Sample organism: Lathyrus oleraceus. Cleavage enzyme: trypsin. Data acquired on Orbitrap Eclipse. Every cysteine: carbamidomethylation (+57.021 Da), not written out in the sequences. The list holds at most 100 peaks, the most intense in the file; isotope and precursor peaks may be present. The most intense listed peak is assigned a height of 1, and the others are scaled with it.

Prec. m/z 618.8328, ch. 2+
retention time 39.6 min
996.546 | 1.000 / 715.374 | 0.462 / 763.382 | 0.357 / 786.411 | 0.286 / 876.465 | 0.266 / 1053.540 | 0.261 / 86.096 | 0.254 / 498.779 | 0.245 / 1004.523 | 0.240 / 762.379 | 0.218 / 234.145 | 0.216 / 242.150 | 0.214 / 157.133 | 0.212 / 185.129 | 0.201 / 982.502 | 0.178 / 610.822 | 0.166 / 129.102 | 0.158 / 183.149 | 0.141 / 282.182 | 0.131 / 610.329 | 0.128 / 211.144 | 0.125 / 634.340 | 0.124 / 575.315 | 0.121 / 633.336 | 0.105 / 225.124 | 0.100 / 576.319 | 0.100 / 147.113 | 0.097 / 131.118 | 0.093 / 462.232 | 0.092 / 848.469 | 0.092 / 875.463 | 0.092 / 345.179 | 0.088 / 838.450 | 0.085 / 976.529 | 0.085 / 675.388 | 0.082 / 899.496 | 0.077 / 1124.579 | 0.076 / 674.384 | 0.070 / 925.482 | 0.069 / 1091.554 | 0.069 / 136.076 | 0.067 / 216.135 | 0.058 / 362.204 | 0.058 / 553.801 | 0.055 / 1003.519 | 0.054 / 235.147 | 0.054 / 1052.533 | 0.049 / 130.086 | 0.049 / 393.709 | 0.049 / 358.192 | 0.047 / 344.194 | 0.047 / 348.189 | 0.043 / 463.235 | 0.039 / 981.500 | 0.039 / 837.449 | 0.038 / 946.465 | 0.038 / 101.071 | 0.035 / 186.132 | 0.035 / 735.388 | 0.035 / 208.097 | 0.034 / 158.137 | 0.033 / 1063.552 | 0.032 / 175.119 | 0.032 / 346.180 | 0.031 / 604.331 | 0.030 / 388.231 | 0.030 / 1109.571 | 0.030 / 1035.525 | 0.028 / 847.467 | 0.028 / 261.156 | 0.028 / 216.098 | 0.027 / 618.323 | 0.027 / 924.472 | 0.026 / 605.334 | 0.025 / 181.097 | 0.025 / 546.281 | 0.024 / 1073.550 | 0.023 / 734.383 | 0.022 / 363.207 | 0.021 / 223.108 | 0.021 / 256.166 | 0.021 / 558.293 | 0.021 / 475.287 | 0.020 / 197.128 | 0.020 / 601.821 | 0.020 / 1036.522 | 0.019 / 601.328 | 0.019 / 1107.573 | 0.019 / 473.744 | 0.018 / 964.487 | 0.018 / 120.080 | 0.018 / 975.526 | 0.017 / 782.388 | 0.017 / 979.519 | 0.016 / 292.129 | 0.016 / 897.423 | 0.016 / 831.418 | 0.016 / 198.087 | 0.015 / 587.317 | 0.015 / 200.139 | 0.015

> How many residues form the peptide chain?
It contains 12 residues.

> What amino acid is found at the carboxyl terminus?
Lysine, i.e. K.

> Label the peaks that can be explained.
imm(L/I)	86.096
y1-18	129.102
y1-17	130.086
imm(Y)	136.076
y1	147.113
a2	157.133
a2+i	158.137
b2	185.129
b2+i	186.132
b3	256.166
y2	261.156
y3	348.189
y4	462.232
y4+i	463.235
y5-17	558.293
y5	575.315
y6	674.384
y7	837.449
y8	924.472
y9	981.500
y10	1052.533

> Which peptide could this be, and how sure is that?
LAAGSYVLNSNK (near certain, 99%)
Probable second peptide in the scan: RLTFDEIQSK, charge 2, m/z 618.83; its peaks: y2 234.145, y3 362.204, y4 475.287, y5 604.331, b5 633.336, b6 762.379, b7 875.463, b8 1003.519